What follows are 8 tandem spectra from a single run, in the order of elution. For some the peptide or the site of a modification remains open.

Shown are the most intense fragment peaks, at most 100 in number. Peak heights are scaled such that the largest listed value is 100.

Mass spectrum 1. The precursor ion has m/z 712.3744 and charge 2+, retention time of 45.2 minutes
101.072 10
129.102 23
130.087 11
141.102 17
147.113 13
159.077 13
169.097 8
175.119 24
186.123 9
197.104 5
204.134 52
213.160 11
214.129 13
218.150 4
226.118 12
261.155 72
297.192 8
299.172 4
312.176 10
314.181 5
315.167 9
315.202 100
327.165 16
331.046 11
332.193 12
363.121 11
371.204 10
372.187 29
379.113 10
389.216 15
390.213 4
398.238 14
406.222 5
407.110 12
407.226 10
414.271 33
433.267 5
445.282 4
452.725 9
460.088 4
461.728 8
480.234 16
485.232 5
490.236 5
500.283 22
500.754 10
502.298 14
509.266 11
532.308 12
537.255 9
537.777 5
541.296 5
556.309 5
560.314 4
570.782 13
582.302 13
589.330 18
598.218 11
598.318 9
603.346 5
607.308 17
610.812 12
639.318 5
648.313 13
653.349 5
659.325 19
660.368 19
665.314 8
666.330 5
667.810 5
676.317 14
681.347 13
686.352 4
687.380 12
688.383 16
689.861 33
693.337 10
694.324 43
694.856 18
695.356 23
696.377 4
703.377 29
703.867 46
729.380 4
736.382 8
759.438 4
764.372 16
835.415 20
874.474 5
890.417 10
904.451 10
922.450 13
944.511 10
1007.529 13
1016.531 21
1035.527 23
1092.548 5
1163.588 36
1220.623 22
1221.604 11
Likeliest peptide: unidentified

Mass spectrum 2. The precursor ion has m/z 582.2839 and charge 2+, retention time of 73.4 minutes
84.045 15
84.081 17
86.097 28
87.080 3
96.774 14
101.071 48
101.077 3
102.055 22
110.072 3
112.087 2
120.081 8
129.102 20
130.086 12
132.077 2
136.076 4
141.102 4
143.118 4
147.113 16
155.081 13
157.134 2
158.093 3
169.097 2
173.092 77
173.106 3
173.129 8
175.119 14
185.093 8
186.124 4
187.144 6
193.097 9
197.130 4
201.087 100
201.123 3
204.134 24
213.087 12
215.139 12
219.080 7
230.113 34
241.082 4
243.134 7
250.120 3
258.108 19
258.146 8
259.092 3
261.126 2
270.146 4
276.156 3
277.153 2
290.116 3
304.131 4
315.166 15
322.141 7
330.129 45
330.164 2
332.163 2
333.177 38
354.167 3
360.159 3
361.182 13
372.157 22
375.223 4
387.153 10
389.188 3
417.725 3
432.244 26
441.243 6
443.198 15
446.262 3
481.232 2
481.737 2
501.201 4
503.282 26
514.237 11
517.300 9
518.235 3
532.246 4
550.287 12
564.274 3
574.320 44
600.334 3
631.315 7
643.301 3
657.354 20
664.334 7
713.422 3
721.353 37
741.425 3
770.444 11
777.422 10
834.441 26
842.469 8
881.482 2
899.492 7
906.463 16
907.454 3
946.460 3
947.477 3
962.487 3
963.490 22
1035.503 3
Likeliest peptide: AEELM[Oxidation]AAVE[Carbamidomethyl]K
Certainty: 0.75
Peak identities: y1 at 147.113; y2 at 333.177; y3 at 432.244; y4 at 503.282; y5 at 574.320; y6 at 721.353; y6 2+ at 361.182; y7 at 834.441; y7 2+ at 417.725; y8 at 963.490; b2 at 201.087; b3 at 330.129; y1-H2O at 129.102; y1-NH3 at 130.086; y2-H2O at 315.166; y6-CH4SO at 657.354; y7-CH4SO at 770.444; y8-NH3 at 946.460; a2 at 173.092; p-CH4SO 2+ at 550.287; int EL-CO at 215.139; int M[Oxidation]A at 219.080; int EE-H2O at 241.082; int EL at 243.134; int EE at 259.092; int LM[Oxidation] at 261.126; int M[Oxidation]AA at 290.116; int LM[Oxidation]A at 332.163; int M[Oxidation]AAV at 389.188; immonium E-H2O at 84.045; immonium K-NH3 at 84.081; immonium L/I at 86.097; immonium E at 102.055

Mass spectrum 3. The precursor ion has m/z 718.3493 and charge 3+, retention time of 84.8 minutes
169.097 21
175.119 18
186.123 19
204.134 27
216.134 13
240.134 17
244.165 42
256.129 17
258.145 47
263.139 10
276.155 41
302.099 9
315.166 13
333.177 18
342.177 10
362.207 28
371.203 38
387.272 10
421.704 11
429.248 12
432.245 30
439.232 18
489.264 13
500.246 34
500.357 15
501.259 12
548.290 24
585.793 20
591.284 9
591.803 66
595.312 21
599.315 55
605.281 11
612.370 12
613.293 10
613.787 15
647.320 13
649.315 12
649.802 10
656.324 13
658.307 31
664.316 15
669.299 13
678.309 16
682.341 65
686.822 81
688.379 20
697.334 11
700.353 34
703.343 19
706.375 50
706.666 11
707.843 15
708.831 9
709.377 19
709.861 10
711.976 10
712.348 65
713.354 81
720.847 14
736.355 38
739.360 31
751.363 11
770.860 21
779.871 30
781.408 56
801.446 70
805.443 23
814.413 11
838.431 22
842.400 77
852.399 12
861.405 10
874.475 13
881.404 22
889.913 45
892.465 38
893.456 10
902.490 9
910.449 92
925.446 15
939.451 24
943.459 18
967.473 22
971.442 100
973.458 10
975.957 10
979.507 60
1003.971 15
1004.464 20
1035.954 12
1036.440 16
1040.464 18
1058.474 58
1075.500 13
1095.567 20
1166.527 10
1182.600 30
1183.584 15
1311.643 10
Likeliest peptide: RVDEVNEESK[Carbamidomethyl]EVSYGVEK
Certainty: 0.55
Competing matches: RVDEVNEESKE[Carbamidomethyl]VSYGVEK (0.20)
The site of the modification is ambiguous.
Peak identities for the leading candidate: y2 at 276.155; y4 at 432.245; y5 at 595.312; y6 at 682.341; y7 at 781.408; y8 at 910.449; y9 at 1095.567; y9 2+ at 548.290; y10 at 1182.600; y10 2+ at 591.803; y11 at 1311.643; y11 2+ at 656.324; y12 2+ at 720.847; b3 at 371.203; b4 at 500.246; b5 at 599.315; b6 at 713.354; b7 at 842.400; b7 2+ at 421.704; b8 at 971.442; b9 at 1058.474; b11 2+ at 686.822; b12 2+ at 736.355; b13 2+ at 779.871; b14 2+ at 861.405; b15 2+ at 889.913; b16 2+ at 939.451; b17 2+ at 1003.971; y2-H2O at 258.145; y11-H2O 2+ at 647.320; b9-H2O at 1040.464; b10-H2O 2+ at 613.293; b10-NH3 2+ at 613.787; b11-NH3 2+ at 678.309; b13-H2O 2+ at 770.860; b14-H2O 2+ at 852.399; b15-NH3 2+ at 881.404; p-H2O 3+ at 712.348; int K[Carbamidomethyl]E at 315.166

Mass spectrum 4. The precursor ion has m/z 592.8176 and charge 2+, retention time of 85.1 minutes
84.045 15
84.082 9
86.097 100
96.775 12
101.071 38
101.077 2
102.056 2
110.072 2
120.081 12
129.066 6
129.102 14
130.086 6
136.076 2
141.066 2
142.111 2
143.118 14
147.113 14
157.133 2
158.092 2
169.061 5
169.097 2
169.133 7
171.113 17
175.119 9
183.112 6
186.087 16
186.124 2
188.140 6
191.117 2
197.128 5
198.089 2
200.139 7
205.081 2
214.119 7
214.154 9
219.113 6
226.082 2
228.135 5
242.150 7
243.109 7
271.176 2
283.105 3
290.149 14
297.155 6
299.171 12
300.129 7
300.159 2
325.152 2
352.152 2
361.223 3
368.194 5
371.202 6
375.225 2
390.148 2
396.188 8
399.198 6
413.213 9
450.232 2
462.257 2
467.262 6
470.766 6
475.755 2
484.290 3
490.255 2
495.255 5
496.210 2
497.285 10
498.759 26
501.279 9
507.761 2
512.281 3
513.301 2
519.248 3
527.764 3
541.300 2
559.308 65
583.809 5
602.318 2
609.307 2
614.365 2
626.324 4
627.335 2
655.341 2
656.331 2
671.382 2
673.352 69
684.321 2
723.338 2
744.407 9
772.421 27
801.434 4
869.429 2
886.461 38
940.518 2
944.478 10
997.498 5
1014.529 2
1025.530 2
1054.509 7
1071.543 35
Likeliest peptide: IGQNVNPSS[Formyl]IK
Certainty: 0.80
Competing matches: IGQNVNPS[Formyl]SIK (0.10)
The site of the modification is ambiguous.
Peak identities for the leading candidate: y1 at 147.113; y3 at 375.225; y4 at 462.257; y5 at 559.308; y6 at 673.352; y7 at 772.421; y8 at 886.461; y9 at 1014.529; y9 2+ at 507.761; y10 at 1071.543; b2 at 171.113; b3 at 299.171; b4 at 413.213; b5 at 512.281; b6 at 626.324; y1-H2O at 129.102; y1-NH3 at 130.086; y5-H2O at 541.300; y6-H2O at 655.341; y6-NH3 at 656.331; y8-NH3 at 869.429; y9-NH3 at 997.498; y9-H2O 2+ at 498.759; y10-NH3 at 1054.509; y10-NH3 2+ at 527.764; b4-NH3 at 396.188; b5-NH3 at 495.255; b6-NH3 at 609.307; a2 at 143.118; a3 at 271.176; a5 at 484.290; p-H2O 2+ at 583.809; int GQ-CO at 158.092; int GQ at 186.087; int NV-CO at 186.124; int NV at 214.119; int QN at 243.109; int GQN at 300.129; int GQNV at 399.198; immonium Q-NH3 at 84.045; immonium K-NH3 at 84.082; immonium L/I at 86.097; immonium Q at 101.071

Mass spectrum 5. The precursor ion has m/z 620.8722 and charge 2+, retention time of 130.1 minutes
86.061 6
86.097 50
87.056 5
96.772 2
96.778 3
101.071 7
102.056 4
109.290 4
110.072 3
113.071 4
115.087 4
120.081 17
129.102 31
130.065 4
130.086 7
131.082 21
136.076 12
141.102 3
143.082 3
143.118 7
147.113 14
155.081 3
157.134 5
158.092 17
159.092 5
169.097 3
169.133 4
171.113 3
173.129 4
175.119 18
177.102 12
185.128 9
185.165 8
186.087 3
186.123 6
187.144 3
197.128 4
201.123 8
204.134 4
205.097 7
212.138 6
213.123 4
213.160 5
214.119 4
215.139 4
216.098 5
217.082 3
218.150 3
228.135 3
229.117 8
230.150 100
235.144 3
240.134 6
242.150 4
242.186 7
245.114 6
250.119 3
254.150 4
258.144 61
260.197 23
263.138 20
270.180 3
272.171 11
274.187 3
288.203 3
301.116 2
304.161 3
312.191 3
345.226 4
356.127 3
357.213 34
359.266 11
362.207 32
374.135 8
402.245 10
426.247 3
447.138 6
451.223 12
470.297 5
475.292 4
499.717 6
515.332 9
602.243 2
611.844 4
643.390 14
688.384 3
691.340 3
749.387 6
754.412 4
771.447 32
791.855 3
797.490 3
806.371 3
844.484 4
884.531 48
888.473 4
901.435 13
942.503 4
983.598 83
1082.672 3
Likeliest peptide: [Carbamidomethyl]-TVVIQQLGAVR
Certainty: 0.70
Peak identities: y1 at 175.119; y2 at 274.187; y3 at 345.226; y4 at 402.245; y5 at 515.332; y6 at 643.390; y7 at 771.447; y8 at 884.531; y9 at 983.598; y10 at 1082.672; b2 at 258.144; b3 at 357.213; b4 at 470.297; y1-NH3 at 158.092; b2-H2O at 240.134; a1 at 131.082; a2 at 230.150; int LG-CO at 143.118; int LG at 171.113; int VI-CO at 185.165; int VI at 213.160; int GAV at 228.135; int IQ at 242.150; immonium L/I at 86.097; immonium Q at 101.071

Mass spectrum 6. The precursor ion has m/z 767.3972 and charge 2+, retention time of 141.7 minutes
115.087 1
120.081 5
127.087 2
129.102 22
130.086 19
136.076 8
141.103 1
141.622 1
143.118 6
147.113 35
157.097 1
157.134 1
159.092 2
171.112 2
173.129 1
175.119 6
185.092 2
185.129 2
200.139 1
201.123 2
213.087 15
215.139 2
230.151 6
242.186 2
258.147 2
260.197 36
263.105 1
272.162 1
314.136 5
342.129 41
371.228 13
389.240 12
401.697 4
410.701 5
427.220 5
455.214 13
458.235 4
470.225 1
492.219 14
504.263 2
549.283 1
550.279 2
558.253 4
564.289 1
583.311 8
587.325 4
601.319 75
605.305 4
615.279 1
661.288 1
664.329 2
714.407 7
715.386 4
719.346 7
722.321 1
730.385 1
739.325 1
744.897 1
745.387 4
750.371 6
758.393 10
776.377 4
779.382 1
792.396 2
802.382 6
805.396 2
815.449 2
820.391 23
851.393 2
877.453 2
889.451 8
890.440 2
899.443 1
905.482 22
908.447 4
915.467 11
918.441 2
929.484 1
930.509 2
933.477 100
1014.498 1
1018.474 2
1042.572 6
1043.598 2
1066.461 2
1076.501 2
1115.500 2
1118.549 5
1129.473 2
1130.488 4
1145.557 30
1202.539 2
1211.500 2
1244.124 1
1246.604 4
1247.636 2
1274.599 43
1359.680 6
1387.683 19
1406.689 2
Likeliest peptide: [Carbamidomethyl]-RYDLNTLPDELK
Certainty: 0.45
Competing matches: RYD[Carbamidomethyl]LNTLPDELK (0.20)
The site of the modification is ambiguous.
Peak identities for the leading candidate: y1 at 147.113; y2 at 260.197; y3 at 389.240; y4 at 504.263; y5 at 601.319; y6 at 714.407; y7 at 815.449; y8 at 929.484; y9 at 1042.572; b3 at 492.219; b4 at 605.305; b5 at 719.346; b6 at 820.391; b6 2+ at 410.701; b7 at 933.477; b9 at 1145.557; b10 at 1274.599; b11 at 1387.683; y1-H2O at 129.102; y1-NH3 at 130.086; y2-H2O at 242.186; y3-H2O at 371.228; y5-H2O at 583.311; b6-H2O at 802.382; b6-H2O 2+ at 401.697; b7-H2O at 915.467; b7-H2O 2+ at 458.235; a6 at 792.396; a7 at 905.482; a10 at 1246.604; a11 at 1359.680; p-H2O 2+ at 758.393; int PD-CO at 185.092; int PD at 213.087; int TL at 215.139; int PDE at 342.129; int TLPD at 427.220; int LPDE at 455.214; immonium Y at 136.076

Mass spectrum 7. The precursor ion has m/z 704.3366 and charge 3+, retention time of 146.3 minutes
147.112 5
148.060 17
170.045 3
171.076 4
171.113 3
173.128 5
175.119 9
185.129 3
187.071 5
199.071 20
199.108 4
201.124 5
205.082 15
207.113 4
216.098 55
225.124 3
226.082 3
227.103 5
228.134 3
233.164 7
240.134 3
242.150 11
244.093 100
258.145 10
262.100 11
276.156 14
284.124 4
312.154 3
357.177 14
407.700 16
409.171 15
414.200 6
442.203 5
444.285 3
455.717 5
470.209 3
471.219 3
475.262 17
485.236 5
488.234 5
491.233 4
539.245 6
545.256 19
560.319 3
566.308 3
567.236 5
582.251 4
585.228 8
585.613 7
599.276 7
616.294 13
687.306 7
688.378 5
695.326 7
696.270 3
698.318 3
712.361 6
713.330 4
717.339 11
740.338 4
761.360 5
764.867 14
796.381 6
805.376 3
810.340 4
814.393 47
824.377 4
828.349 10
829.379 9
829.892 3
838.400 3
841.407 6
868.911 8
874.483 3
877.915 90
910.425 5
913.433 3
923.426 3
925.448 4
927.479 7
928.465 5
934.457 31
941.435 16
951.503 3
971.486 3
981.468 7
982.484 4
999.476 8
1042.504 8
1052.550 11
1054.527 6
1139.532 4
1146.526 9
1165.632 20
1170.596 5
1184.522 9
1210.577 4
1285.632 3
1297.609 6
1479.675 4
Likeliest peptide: [Carbamidomethyl]-GELPEGWDKDLPTAGPDEK
Certainty: 0.65
Competing matches: GE[Carbamidomethyl]LPEGWDKDLPTAGPDEK (0.05)
The site of the modification is ambiguous.
Peak identities for the leading candidate: y1 at 147.112; y2 at 276.156; y4 at 488.234; y5 at 545.256; y6 at 616.294; y7 at 717.339; y8 at 814.393; y8 2+ at 407.700; y9 at 927.479; y10 at 1042.504; y11 at 1170.596; y12 at 1285.632; y14 2+ at 764.867; y16 2+ at 877.915; y16 3+ at 585.613; y17 2+ at 934.457; b2 at 244.093; b3 at 357.177; b10 at 1184.522; b11 at 1297.609; y2-H2O at 258.145; y8-H2O at 796.381; y16-H2O 2+ at 868.911; y17-H2O 2+ at 925.448; b2-H2O at 226.082; a2 at 216.098; int PT-CO at 171.113; int EG at 187.071; int PT at 199.108; int PE at 227.103; int PEG at 284.124; int PTAGPD at 539.245; int PEGWD at 585.228; int PEGWDK at 713.330

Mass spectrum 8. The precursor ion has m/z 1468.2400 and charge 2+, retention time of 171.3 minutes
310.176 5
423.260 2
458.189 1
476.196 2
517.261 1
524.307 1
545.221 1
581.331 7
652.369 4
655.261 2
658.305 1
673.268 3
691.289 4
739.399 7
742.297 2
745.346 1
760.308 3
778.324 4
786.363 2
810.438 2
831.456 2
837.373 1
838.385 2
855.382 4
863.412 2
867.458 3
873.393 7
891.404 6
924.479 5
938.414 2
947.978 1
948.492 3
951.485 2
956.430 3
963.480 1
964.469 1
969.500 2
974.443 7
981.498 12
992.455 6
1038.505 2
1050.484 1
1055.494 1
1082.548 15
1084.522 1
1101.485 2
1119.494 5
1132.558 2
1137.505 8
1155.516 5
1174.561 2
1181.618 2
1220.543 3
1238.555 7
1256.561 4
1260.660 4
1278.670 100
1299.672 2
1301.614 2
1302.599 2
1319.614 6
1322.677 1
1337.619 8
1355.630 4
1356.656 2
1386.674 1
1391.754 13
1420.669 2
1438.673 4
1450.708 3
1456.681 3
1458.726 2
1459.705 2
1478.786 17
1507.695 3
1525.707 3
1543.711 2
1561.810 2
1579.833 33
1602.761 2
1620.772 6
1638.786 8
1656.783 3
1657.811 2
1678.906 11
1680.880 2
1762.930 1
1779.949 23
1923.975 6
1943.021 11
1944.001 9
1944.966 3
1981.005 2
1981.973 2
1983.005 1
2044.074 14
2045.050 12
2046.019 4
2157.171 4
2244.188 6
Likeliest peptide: STGETSQSLTYTVTSLPVTGGGASAGTIYK with an M+1 precursor
Certainty: 0.99
Monoisotopic mass: 2933.4506 Da
Peak identities: y2 at 310.176; y3 at 423.260; y4 at 524.307; y5 at 581.331; y6 at 652.369; y7 at 739.399; y8 at 810.438; y9 at 867.458; y10 at 924.479; y11 at 981.498; y12 at 1082.548; y13 at 1181.618; y14 at 1278.670; y15 at 1391.754; y16 at 1478.786; y17 at 1579.833; y18 at 1678.906; y19 at 1779.949; y20 at 1943.021; y21 at 2044.074; y23 at 2244.188; b5 at 476.196; b7 at 691.289; b8 at 778.324; b9 at 891.404; b10 at 992.455; b11 at 1155.516; b12 at 1256.561; b13 at 1355.630; b14 at 1456.681; b15 at 1543.711; b16 at 1656.783; y11-NH3 at 964.469; y14-H2O at 1260.660; y17-H2O at 1561.810; y19-NH3 at 1762.930; b5-H2O at 458.189; b6-H2O at 545.221; b8-H2O at 760.308; b9-H2O at 873.393; b10-H2O at 974.443; b11-H2O at 1137.505; b12-H2O at 1238.555; b13-H2O at 1337.619; b14-H2O at 1438.673; b15-H2O at 1525.707; b16-H2O at 1638.786; a9 at 863.412; p-H2O 2+ at 1458.726

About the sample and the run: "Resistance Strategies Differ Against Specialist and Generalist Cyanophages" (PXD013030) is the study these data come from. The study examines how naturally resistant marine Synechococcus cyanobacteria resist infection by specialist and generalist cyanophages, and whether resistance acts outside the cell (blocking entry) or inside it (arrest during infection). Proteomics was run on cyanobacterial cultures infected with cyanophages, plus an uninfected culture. The enzyme used for digestion was trypsin. The instrument in this experiment was Q Exactive; ions were fragmented by HCD.